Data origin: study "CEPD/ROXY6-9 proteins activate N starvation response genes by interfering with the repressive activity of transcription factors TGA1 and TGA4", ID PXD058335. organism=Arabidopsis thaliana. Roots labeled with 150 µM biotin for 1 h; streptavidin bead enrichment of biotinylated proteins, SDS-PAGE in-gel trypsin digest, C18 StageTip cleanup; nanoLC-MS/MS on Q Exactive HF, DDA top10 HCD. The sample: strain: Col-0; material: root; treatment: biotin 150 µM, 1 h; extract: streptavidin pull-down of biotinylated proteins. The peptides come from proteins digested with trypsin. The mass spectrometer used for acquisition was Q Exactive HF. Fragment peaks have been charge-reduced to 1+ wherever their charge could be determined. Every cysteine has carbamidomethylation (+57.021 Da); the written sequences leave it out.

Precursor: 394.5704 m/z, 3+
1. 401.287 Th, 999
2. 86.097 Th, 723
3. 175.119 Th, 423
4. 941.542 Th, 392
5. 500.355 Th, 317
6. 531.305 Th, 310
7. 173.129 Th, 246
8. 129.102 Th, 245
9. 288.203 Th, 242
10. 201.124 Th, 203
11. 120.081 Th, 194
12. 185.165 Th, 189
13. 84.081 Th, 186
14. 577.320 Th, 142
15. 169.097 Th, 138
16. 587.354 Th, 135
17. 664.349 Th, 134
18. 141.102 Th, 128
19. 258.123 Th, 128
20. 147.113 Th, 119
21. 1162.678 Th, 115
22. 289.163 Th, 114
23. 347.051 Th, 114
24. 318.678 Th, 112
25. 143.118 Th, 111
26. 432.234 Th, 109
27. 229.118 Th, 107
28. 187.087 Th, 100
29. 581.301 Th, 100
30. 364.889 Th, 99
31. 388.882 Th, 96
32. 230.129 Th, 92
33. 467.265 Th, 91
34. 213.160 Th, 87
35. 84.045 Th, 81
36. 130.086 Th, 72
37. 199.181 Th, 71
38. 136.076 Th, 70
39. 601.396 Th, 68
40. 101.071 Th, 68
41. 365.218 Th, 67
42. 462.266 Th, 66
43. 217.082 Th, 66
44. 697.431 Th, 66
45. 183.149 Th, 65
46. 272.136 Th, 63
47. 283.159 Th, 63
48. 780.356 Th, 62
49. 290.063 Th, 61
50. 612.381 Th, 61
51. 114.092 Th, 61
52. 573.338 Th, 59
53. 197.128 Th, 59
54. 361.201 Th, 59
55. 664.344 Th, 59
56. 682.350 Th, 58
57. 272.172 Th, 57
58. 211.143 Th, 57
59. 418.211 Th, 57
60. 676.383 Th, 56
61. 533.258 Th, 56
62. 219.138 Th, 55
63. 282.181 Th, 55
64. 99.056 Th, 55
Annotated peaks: {"y1 +R": 175.119, "y2 +L": 288.203, "y3 +L": 401.287, "y4 +V": 500.355, "b2 +AP": 169.097, "b3 +L": 282.181, "b5 +GQ": 467.265, "b6 +N": 581.301, "b7 +T": 682.350, "y6-H2O": 697.431, "b7-H2O": 664.344, "a2": 141.102, "immonium Q-NH3": 84.045, "immonium L/I": 86.097, "immonium Q": 101.071}
Best match: APLGQNTVLLR
Match probability: 0.99
Alternatives: nothing close
Elemental formula: C52H92N16O15
Mass error: -2.9 ppm
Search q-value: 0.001
Observed mass: 1180.689 Da
Stretches of unproven order: A1-P2, G4-Q5